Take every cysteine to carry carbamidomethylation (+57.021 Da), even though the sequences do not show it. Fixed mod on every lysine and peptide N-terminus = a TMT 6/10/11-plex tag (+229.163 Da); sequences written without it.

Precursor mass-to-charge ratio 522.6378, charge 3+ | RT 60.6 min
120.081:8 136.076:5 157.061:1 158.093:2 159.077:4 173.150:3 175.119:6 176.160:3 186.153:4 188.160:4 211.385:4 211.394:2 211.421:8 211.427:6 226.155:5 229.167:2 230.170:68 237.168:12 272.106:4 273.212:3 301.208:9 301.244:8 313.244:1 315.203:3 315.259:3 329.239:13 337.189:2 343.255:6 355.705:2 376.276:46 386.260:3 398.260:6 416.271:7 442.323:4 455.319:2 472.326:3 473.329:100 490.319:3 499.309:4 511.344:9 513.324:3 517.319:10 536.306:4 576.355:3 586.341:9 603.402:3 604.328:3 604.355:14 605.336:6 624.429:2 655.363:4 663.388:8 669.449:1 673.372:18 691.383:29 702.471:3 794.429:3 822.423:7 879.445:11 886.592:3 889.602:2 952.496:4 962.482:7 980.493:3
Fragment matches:
* 376.28 = y1
* 473.33 = y2
* 237.17 = y2²⁺
* 329.24 = b1
* 416.27 = b2
* 517.32 = b3
* 604.36 = b4
* 691.38 = b5
* 822.42 = b6
* 879.45 = b7
* 980.49 = b8
* 455.32 = y2-H2O
* 669.45 = y4-H2O
* 398.26 = b2-H2O
* 499.31 = b3-H2O
* 586.34 = b4-H2O
* 673.37 = b5-H2O
* 962.48 = b8-H2O
* 301.24 = a1
* 576.36 = a4
* 663.39 = a5
* 794.43 = a6
* 952.50 = a8
* 159.08 = int(GT)
* 230.17 = intact tag
Sequences that fit:
#1 VSTSSMGTLPK [secure, 99%]
Modifications: only the fixed ones
Theoretical neutral mass: 1564.8900 Da
Intensity explained: 72%
Backbone bonds with an ion: 10 of 10
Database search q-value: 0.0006
Protein: Hydroxymethylglutaryl-CoA lyase, mitochondrial (Hmgcl, P38060)
Organism: Mus musculus
Precursor neutral mass: 1564.892 Da
Termini: one end was not made by the enzyme
Residues whose order the peaks leave open: none

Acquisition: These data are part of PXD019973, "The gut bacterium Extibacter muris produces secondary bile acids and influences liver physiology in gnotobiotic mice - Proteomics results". Derived from Mus musculus. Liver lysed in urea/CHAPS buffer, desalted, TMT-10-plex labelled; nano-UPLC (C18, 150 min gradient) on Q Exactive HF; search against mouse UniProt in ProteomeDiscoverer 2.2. Conditions of this sample: material: liver. Protein cleavage by trypsin. The mass spectrometer was Q Exactive HF.